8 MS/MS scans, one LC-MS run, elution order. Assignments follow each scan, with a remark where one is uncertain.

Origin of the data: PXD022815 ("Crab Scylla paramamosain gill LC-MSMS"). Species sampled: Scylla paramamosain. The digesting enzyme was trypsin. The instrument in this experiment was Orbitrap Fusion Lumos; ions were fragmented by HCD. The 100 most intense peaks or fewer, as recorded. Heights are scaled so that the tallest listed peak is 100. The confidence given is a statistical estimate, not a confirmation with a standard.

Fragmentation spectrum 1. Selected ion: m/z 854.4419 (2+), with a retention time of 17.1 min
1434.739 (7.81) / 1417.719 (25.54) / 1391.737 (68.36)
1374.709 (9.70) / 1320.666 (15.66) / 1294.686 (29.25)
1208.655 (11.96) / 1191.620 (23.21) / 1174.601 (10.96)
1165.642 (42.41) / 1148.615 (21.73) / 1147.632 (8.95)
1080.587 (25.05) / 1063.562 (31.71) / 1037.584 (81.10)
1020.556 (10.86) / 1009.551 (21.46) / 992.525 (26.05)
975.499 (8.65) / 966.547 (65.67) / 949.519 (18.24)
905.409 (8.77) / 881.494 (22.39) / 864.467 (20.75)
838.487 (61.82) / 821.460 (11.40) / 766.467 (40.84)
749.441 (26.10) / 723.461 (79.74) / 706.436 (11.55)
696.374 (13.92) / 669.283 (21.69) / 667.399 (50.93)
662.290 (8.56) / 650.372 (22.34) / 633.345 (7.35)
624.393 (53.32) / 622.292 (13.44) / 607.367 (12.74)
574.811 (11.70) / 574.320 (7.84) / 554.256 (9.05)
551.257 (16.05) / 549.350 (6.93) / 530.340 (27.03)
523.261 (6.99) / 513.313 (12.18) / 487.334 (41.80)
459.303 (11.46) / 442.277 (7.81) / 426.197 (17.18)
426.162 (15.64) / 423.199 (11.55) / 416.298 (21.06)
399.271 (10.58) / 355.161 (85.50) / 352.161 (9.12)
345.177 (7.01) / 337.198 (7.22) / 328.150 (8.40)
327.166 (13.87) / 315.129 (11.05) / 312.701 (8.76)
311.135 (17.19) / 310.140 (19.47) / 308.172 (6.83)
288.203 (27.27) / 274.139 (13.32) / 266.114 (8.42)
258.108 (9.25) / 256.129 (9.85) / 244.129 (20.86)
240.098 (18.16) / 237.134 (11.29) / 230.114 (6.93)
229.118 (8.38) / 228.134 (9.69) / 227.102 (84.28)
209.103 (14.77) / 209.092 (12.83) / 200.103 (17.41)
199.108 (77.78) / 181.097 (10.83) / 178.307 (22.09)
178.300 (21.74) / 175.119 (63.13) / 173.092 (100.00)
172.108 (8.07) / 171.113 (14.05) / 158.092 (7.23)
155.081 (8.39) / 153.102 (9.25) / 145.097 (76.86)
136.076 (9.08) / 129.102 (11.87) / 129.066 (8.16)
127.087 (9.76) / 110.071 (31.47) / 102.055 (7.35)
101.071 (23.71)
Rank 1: none found

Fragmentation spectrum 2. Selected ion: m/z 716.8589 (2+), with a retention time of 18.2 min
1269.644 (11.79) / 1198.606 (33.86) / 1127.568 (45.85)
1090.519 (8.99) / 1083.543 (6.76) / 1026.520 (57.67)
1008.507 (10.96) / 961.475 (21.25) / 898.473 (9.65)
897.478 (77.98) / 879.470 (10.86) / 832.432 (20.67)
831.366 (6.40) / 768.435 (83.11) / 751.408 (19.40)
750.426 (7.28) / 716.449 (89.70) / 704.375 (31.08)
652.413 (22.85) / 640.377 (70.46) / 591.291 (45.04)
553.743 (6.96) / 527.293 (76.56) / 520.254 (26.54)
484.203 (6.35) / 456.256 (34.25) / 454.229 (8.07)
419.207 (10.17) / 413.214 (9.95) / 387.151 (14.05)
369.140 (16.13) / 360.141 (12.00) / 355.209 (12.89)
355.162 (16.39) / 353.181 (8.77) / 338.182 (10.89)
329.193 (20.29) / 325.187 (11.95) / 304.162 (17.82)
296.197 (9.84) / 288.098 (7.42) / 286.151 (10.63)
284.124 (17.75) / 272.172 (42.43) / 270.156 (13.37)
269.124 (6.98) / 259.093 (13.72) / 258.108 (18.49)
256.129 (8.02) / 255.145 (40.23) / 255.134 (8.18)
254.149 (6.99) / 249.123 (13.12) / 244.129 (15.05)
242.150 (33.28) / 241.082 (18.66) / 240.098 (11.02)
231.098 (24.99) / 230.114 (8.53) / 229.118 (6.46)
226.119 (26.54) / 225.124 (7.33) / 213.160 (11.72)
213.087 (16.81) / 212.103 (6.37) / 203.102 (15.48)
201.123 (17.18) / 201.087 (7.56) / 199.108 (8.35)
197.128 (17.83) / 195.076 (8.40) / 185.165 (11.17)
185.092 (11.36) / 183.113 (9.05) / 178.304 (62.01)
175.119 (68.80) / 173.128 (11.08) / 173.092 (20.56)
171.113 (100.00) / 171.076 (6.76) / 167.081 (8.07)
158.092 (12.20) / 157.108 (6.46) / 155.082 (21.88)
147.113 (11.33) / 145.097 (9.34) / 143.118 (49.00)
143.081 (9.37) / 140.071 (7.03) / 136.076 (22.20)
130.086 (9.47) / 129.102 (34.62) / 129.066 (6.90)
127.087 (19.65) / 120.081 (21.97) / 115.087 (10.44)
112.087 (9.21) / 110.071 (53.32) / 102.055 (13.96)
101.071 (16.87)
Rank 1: VAATEEQLATM[Oxidation]PR 99%
Modified residues: oxidation on M11
From protein: Phosphonoacetaldehyde hydrolase (O3P69_016622, A0AAW0SXM9)
Residues the ladder does not order: V1-A2
Peak assignments: imm. Q at 101.071, imm. E at 102.055, imm. R-NH3 at 112.087, a2 at 143.118, y1-H2O at 157.108, y1-NH3 at 158.092, b2 at 171.113, y1 at 175.119, int(AAT-H2O) at 226.119, b3 at 242.150, int(AAT) at 244.129, y2-NH3 at 255.145, y2 at 272.172, b4-H2O at 325.187, y3-CH4SO at 355.209, int(TEE) at 360.141, int(EEQ-H2O) at 369.140, int(EEQ) at 387.151, y3 at 419.207, b5-H2O at 454.229, y4-CH4SO at 456.256, y4 at 520.254, y5-CH4SO at 527.293, y5 at 591.291, y6-CH4SO at 640.377, y6 at 704.375, y7-CH4SO at 768.435, y7 at 832.432, y8-CH4SO at 897.478, y8 at 961.475, y9-CH4SO at 1026.520, y9 at 1090.519, y10-CH4SO at 1127.568, y11-CH4SO at 1198.606, y12-CH4SO at 1269.644

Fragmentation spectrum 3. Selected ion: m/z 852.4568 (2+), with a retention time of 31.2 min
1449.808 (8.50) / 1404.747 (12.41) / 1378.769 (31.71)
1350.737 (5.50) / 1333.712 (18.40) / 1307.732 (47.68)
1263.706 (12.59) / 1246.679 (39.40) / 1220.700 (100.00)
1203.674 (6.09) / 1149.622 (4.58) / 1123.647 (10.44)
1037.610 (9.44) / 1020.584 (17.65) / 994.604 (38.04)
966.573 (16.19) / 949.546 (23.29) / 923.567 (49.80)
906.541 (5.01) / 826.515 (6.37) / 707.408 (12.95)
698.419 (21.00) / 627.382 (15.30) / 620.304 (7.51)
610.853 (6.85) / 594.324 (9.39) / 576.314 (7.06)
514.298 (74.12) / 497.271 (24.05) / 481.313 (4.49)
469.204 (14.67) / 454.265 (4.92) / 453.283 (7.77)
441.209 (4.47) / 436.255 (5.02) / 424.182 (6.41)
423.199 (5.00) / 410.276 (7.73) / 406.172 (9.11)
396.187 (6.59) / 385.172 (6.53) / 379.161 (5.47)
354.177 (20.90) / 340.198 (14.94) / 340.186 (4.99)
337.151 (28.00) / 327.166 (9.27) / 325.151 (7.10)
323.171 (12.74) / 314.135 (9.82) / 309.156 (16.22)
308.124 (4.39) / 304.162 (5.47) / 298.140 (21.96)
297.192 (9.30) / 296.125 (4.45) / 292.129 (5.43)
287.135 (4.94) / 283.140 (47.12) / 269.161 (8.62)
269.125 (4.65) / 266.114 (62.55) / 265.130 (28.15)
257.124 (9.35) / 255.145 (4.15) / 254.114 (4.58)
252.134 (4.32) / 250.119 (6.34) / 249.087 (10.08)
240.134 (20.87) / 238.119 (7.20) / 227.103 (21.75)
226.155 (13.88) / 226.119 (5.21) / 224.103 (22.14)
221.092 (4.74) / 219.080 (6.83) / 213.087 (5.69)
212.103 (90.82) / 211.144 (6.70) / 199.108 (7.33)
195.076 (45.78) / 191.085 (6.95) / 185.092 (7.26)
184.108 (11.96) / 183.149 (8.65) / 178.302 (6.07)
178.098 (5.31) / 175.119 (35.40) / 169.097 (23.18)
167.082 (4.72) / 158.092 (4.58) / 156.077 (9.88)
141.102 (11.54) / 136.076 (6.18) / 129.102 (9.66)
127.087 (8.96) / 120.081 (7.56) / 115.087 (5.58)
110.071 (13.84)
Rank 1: no confident match

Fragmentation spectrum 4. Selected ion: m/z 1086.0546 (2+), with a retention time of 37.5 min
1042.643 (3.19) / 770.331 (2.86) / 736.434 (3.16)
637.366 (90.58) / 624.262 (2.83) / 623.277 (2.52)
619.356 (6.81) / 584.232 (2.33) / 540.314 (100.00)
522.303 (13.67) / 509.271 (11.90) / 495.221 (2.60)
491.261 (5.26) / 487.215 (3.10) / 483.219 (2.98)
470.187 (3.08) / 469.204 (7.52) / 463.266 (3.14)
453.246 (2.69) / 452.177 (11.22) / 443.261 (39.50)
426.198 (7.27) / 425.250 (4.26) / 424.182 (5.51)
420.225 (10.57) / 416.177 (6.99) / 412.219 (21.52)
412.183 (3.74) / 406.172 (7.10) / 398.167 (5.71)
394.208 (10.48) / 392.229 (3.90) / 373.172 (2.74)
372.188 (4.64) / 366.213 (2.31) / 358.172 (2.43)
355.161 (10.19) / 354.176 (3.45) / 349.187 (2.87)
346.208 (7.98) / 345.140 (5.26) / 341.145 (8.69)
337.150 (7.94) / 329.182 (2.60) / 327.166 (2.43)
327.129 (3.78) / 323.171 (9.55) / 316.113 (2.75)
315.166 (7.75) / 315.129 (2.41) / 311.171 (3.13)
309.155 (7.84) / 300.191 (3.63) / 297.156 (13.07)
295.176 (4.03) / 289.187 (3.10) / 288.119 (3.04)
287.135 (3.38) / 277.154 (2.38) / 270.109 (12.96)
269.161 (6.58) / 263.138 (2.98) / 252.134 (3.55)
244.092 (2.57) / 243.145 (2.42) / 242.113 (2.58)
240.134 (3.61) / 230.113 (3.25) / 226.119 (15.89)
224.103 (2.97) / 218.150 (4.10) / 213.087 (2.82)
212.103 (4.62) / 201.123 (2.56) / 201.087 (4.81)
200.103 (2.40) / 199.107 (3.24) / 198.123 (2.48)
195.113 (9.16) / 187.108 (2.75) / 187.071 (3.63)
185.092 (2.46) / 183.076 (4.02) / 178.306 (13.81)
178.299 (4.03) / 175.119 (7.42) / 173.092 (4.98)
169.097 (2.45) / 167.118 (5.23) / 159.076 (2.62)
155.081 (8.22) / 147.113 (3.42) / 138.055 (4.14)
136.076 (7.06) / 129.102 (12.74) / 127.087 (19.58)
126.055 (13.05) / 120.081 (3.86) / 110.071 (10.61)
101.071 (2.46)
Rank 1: EAK[Carbamyl]DATGADASVIYVPPPGAAK 85%
Modified residues: carbamylation on K3
From protein: CoA-binding domain-containing protein (O3P69_001919, A0AAW0V0A2)
Residues the ladder does not order: E1-A2, A5-Y14
Peak assignments: int(PG-CO) at 127.087, y1-H2O at 129.102, imm. Y at 136.076, y1 at 147.113, int(PG) at 155.081, int(TG) at 159.076, int(PP-CO) at 167.118, int(SV-H2O) at 169.097, a2 at 173.092, b2-H2O at 183.076, int(DA) at 187.071, int(SV) at 187.108, int(PP) at 195.113, int(GAA) at 200.103, b2 at 201.087, y2-NH3 at 201.123, int(ATG-H2O) at 212.103, y2 at 218.150, int(PGA) at 226.119, int(ATG) at 230.113, int(AK[Carbamyl]) at 243.145, int(GAD) at 244.092, int(PPG) at 252.134, int(YV) at 263.138, int(DAT-H2O) at 270.109, int(IY) at 277.154, int(K[Carbamyl]D) at 287.135, int(DAT) at 288.119, y3 at 289.187, int(PGAA) at 297.156, int(SVI) at 300.191, int(GADA) at 315.129, int(PPGA) at 323.171, y4-NH3 at 329.182, int(DATG) at 345.140, y4 at 346.208, int(PPPG) at 349.187, b3-H2O at 354.176, b3-NH3 at 355.161, int(AK[Carbamyl]D) at 358.172, b3 at 372.188, int(DASV) at 373.172, int(PPGAA) at 394.208, int(PPPGA) at 420.225, y5 at 443.261, b4-H2O at 469.204, b4-NH3 at 470.187, b4 at 487.215, int(PPPGAA) at 491.261, y6 at 540.314, y7 at 637.366, y8 at 736.434, b8-NH3 at 770.331

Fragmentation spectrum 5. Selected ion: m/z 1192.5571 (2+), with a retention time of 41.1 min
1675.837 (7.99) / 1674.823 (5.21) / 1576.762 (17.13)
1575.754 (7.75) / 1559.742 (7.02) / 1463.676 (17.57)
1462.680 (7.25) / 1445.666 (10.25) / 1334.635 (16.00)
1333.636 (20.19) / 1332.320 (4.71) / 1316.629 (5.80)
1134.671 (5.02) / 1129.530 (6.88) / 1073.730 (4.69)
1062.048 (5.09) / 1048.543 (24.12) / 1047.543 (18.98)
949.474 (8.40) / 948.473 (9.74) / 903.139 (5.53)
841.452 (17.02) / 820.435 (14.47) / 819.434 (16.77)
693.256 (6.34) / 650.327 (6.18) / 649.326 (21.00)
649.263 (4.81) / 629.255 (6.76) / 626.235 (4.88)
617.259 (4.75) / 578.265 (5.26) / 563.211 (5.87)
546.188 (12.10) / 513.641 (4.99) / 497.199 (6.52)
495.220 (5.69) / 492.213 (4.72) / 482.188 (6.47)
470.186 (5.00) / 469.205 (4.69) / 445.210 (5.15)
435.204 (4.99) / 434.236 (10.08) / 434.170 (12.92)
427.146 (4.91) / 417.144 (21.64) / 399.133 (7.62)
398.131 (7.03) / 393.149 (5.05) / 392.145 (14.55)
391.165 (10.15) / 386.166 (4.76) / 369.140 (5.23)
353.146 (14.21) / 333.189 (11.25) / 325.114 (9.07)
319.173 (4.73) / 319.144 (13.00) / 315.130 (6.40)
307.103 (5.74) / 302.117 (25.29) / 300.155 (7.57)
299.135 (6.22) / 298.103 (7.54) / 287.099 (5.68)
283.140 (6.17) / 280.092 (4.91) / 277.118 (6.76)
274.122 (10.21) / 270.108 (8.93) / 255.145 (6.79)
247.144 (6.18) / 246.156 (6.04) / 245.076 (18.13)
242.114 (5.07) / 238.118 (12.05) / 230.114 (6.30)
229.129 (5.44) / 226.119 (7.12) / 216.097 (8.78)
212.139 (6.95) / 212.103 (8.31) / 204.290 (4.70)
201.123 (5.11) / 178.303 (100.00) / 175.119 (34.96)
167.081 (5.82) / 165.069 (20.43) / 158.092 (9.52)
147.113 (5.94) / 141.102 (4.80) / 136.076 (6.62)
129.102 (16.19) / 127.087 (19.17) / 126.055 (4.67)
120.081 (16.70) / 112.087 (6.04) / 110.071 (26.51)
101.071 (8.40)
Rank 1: M[Oxidation]K[Carbamyl]DEFVIEGNDVEAVSQTSAR 70% or [Carbamyl]-M[Oxidation]KDEFVIEGNDVEAVSQTSAR 20%
From protein: Large ribosomal subunit protein uL6 (O3P69_010781, A0AAW0THZ8)
Peak assignments (top candidate): imm. Q at 101.071, imm. R-NH3 at 112.087, imm. F at 120.081, y1-NH3 at 158.092, y1 at 175.119, y2-NH3 at 229.129, y2 at 246.156, b2-CH4SO at 255.145, int(GND) at 287.099, int(IEG) at 300.155, b2-NH3 at 302.117, b2 at 319.144, y3 at 333.189, int(GNDV) at 386.166, int(DEF) at 392.145, int(DEF) isotope at 393.149, b3-NH3 at 417.144, b3 at 434.170, y4 at 434.236, b4-NH3 at 546.188, b4 at 563.211, y6 at 649.326, y6 isotope at 650.327, b5-NH3 at 693.256, y8 at 819.434, y8 isotope at 820.435, y9 at 948.473, y9 isotope at 949.474, y10 at 1047.543, y10 isotope at 1048.543, y13 at 1333.636, y13 isotope at 1334.635, y14 at 1462.680, y15 at 1575.754, y16 at 1674.823, y16 isotope at 1675.837

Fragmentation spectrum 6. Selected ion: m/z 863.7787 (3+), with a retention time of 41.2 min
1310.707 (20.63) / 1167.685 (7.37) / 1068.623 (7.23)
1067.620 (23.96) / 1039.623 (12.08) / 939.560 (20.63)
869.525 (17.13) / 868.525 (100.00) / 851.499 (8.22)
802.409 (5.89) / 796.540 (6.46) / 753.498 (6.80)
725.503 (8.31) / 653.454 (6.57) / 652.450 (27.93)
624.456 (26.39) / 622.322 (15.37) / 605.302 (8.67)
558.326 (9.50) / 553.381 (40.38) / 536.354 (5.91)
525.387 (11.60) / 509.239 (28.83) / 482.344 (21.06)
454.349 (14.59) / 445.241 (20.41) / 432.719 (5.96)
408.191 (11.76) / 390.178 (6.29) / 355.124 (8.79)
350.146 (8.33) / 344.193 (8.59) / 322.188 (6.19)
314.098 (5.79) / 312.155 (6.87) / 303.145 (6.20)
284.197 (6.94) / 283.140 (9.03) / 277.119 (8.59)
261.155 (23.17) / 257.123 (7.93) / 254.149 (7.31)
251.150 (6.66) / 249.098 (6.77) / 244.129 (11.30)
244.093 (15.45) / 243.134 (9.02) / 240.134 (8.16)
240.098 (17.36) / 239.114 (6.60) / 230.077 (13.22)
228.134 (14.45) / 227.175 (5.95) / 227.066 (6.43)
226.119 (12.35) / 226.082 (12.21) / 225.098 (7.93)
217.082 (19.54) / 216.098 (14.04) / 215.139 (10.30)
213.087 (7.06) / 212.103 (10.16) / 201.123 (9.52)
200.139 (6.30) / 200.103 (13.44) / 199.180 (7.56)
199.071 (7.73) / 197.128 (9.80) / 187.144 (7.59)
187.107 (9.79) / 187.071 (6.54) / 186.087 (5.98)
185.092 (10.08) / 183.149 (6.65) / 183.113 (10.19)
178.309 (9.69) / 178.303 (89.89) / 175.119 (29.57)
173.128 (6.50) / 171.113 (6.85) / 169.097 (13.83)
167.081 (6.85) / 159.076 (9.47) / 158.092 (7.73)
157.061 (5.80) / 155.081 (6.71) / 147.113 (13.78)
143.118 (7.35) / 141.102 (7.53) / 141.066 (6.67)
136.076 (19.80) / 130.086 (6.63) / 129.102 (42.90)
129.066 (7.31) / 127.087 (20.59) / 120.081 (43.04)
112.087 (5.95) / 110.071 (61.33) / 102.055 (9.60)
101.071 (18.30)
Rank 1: RLLVAVTDAQQDVNDESIITM[Oxidation]NK 99%
Modified residues: oxidation on M21
Residues the ladder does not order: R1-V4, Q11-D12, V13-I18
Peak assignments: imm. Q at 101.071, imm. E at 102.055, imm. R-NH3 at 112.087, b2-NH3^2+ at 127.087, y1-H2O at 129.102, y1-NH3 at 130.086, y1 at 147.113, y2-NH3 at 244.129, y2 at 261.155, int(LVA) at 284.197, y3-CH4SO at 344.193, y3-H2O at 390.178, y3 at 408.191, y4-CH4SO at 445.241, a4 at 454.349, b4 at 482.344, y4 at 509.239, a5 at 525.387, b5-NH3 at 536.354, b5 at 553.381, y5-CH4SO at 558.326, y5 at 622.322, a6 at 624.456, b6 at 652.450, b6 isotope at 653.454, a7 at 725.503, b7 at 753.498, b8-NH3 at 851.499, b8 at 868.525, b8 isotope at 869.525, b9 at 939.560, a10 at 1039.623, b10 at 1067.620, b10 isotope at 1068.623, b12 at 1310.707

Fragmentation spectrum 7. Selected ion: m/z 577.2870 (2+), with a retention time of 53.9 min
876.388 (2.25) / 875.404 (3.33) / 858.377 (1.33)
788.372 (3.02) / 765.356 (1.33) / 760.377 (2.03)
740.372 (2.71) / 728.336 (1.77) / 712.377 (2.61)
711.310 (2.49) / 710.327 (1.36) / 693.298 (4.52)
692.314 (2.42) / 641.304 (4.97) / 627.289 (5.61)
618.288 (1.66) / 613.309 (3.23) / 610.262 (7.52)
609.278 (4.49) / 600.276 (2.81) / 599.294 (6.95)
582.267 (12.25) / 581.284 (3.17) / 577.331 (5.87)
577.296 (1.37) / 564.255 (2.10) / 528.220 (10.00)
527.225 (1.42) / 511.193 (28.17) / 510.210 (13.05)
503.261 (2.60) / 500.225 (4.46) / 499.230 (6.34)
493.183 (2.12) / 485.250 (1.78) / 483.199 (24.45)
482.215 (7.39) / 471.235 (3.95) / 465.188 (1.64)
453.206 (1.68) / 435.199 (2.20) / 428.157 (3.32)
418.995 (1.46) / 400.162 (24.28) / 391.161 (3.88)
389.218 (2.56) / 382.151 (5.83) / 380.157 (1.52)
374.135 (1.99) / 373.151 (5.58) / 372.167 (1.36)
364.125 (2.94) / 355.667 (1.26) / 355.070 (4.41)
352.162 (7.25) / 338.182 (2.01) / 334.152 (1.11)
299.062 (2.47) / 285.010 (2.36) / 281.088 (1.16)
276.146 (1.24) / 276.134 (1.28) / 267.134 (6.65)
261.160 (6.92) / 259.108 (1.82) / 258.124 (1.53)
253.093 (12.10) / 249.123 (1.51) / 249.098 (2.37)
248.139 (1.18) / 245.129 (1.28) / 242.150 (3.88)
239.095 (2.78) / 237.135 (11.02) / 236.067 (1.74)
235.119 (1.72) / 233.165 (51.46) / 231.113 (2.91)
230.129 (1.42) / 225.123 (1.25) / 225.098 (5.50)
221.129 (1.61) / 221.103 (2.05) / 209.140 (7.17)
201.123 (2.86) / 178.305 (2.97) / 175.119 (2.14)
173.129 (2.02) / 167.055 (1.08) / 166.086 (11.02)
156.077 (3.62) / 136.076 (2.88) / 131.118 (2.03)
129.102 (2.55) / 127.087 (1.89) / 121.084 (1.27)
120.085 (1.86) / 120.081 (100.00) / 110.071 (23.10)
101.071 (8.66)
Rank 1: FLQFDHVTF 90%
Modified residues: none
From protein: 4-hydroxyphenylpyruvate dioxygenase (O3P69_012295, A0AAW0TD98)
Residues the ladder does not order: F1-L2
Peak assignments: imm. Q at 101.071, imm. H at 110.071, imm. F at 120.081, imm. F isotope at 121.084, y1 at 166.086, a2 at 233.165, y2-H2O at 249.123, b2 at 261.160, y2 at 267.134, int(HVT) at 338.182, int(DHV) at 352.162, b3 at 389.218, int(QFD) at 391.161, int(FDH) at 400.162, int(DHVT) at 453.206, y4-H2O at 485.250, int(FDHV) at 499.230, y4 at 503.261, int(QFDH) at 528.220, y5-H2O at 600.276, y5 at 618.288, a6 at 760.377, y6 at 765.356, b6 at 788.372, y7-H2O at 875.404, y7-NH3 at 876.388

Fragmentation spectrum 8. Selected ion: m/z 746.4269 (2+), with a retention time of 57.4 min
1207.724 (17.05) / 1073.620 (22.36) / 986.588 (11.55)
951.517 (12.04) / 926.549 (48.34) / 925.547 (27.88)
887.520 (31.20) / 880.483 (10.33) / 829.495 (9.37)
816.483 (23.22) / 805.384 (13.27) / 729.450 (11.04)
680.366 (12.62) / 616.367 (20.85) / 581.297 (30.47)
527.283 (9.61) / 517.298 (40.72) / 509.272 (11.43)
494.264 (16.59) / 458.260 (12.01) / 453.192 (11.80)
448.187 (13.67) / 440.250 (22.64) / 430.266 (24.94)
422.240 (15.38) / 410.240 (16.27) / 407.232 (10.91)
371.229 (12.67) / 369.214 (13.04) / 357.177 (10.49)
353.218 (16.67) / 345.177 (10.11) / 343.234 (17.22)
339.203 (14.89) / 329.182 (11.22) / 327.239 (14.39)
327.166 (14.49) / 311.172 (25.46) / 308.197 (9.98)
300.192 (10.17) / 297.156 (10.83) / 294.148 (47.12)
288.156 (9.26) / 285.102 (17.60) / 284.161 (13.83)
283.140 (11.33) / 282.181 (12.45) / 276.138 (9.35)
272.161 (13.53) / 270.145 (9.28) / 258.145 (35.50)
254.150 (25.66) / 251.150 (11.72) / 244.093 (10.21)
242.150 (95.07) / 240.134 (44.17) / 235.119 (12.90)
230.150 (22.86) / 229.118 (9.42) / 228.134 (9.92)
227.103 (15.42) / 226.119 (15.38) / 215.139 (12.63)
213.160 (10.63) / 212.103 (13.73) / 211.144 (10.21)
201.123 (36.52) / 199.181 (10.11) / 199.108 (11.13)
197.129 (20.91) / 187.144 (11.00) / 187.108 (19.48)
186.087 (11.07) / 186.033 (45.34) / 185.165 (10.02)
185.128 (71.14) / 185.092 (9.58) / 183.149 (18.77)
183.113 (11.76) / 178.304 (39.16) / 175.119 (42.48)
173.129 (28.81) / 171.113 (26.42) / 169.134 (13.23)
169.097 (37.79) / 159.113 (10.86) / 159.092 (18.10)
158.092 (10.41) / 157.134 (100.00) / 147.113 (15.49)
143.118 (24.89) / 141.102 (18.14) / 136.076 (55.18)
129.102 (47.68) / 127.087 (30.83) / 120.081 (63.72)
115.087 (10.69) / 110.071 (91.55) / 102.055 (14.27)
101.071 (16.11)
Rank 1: AIGLSVASLVSSIM[Oxidation]K 98%
Modified residues: oxidation on M14
Residues the ladder does not order: A1-I2, L4-V6, S8-L9
Peak assignments: y1-H2O at 129.102, y1 at 147.113, a2 at 157.134, b2 at 185.128, y2-CH4SO at 230.150, b3 at 242.150, y2-H2O at 276.138, y2 at 294.148, y3-CH4SO at 343.234, y3 at 407.232, y4-CH4SO at 430.266, y4 at 494.264, y5-CH4SO at 517.298, y5 at 581.297, y6-CH4SO at 616.367, y6 at 680.366, y7-CH4SO at 729.450, y8-CH4SO at 816.483, y8 at 880.483, y9-CH4SO at 887.520, y9 at 951.517, y10-CH4SO at 986.588, y11-CH4SO at 1073.620